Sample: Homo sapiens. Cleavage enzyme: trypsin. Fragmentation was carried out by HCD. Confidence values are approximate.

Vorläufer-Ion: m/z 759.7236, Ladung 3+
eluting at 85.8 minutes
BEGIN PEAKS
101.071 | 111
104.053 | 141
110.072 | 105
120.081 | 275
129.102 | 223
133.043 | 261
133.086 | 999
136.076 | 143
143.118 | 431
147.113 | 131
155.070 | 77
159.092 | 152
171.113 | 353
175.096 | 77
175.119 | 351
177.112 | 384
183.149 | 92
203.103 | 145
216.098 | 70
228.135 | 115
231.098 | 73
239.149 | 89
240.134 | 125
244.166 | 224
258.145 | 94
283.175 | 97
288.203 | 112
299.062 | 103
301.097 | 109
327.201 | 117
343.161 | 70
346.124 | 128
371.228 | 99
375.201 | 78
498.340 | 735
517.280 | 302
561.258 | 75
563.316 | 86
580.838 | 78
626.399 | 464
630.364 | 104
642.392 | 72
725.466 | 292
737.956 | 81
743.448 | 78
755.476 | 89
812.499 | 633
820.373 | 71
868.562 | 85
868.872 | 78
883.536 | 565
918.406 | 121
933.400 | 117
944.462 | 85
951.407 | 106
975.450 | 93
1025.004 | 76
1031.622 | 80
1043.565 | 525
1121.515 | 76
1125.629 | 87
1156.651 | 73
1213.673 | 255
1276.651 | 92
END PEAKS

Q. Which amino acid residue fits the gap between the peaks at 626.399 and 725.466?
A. The peaks are 99.067 apart, matching valine (V) with residue mass 99.068.

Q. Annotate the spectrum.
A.
m/z 175.119: y1 +R
m/z 288.203: y2 +L
m/z 498.340: y4 +PL
m/z 626.399: y5 +Q
m/z 725.466: y6 +V
m/z 812.499: y7 +S
m/z 883.536: y8 +A
m/z 1043.565: y9 +C[+57.0215]
m/z 1156.651: y10 +L
m/z 1213.673: y11 +G
m/z 171.113: b2 +AV
m/z 258.145: b3 +S
m/z 820.373: b9
m/z 951.407: b10 +M
m/z 1121.515: b12 +LG
m/z 240.134: b3-H2O
m/z 933.400: b10-H2O
m/z 143.118: a2
m/z 228.135: internal-VQ
m/z 101.071: immonium Q
m/z 104.053: immonium M
m/z 133.043: immonium C(cam)

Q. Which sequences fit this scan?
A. {"AVSTSDTGTMLGLC[+57.0215]ASVQPLLR": 0.99}